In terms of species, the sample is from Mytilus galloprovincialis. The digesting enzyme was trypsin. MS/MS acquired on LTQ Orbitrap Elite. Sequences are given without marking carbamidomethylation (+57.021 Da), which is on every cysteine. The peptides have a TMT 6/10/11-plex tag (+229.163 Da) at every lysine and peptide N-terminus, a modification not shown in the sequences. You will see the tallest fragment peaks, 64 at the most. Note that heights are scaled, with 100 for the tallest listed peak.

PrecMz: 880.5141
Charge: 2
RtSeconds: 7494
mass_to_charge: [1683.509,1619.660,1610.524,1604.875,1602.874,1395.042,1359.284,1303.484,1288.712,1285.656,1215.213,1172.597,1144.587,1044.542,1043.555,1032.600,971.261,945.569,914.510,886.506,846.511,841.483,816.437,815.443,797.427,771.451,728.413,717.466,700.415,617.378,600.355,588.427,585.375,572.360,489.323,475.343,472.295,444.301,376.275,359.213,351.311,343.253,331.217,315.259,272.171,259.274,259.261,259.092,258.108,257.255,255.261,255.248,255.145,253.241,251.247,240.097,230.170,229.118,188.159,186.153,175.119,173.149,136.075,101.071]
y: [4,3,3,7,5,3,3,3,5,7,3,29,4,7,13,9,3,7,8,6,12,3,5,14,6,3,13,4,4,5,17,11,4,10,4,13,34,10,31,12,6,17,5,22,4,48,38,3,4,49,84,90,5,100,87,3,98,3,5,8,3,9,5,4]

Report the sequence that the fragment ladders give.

Precursor m/z 880.5141, charge 2+, neutral mass 1759.014 Da.

In the y series, reading runs from the C-terminus and begins at water plus a proton (19.018):
y1 376.275: +357.257 = K(+229.16)
y2 475.343: +99.068 = V
y3 588.427: +113.084 = L/I
y4 717.466: +129.039 = E
y5 846.511: +129.045 = E
What is left from the last y ion to MH+: 913.51 = an unassigned stretch

b ladder, read from the N-terminal end, beginning with a proton (1.007):
b1 343.253: +342.246 = L/I with the terminal +229.16
b2 472.295: +129.042 = E
b3 600.355: +128.060 = Q
b4 728.413: +128.058 = Q
b5 815.443: +87.030 = S
b6 914.510: +99.067 = V
b7 1043.555: +129.045 = E
b8 1172.597: +129.042 = E
Between the last b ion and the whole peptide (MH+ - H2O): 569.41 = an unassigned stretch

The sequence assigned to this spectrum is LEQQSVEELVK, and its computed mass is 1759.013 Da. The masses do not tell L from I, so that choice is not read from the ladders.

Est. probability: 99%
Peaks accounted for: cleaved tag (230.170), b2 (472.295), y1 (376.275), b8 (1172.597), a1 (315.259), b1 (343.253), b3 (600.355), b5 (815.443), y2 (475.343), b7 (1043.555), b4 (728.413), y5 (846.511), y3 (588.427), a2 (444.301), a3 (572.360), b6 (914.510), b5-H2O (797.427), a4 (700.415), y4 (717.466), Q immonium (101.071)